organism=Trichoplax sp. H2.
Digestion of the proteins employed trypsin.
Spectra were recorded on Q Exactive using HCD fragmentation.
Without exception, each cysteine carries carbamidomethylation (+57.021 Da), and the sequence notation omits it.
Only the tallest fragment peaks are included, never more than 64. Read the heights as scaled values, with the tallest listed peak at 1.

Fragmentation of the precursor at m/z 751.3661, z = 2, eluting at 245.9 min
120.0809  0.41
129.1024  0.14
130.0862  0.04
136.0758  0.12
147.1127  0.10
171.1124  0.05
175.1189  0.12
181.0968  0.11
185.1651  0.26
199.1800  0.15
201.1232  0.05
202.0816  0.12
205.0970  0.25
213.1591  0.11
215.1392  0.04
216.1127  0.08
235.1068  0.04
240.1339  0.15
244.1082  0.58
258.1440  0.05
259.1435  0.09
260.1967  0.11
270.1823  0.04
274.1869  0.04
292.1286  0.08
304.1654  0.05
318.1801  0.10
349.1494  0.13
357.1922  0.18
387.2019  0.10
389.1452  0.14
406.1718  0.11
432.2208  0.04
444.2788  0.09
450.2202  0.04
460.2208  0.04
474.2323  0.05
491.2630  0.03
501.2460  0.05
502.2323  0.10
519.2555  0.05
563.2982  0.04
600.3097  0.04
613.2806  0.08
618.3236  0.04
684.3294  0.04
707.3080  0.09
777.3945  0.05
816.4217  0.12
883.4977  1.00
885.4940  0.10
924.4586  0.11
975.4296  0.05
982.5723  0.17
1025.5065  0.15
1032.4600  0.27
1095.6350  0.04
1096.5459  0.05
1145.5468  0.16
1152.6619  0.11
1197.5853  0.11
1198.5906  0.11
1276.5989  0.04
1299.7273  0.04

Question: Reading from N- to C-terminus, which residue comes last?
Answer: Lysine (K).

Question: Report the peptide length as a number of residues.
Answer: 14 residues in total.

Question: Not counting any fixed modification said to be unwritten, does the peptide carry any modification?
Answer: No modification to report.

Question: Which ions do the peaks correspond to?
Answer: y1 +K = 147.1127, y4 +DTS = 450.2202, y5 +Y = 613.2806, y6 +A = 684.3294, y9 +GYA = 975.4296, y10 +G = 1032.4600, y11 +L = 1145.5468, b2 +GW = 244.1082, b3 +L = 357.1922, y1-H2O = 129.1024, y1-NH3 = 130.0862, a2 = 216.1127, int. GYA = 292.1286, immonium Y = 136.0758

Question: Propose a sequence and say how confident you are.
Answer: GWLLGGYAAYDTSK (99%)
Likely also present: NSFGLVPAAQLEVR/2 at m/z 750.91, with y1 = 175.1189, b2 = 202.0816, y2 = 274.1869, b3 = 349.1494, b4 = 406.1718, b5 = 519.2555, b6 = 618.3236, y8 = 883.4977, y9 = 982.5723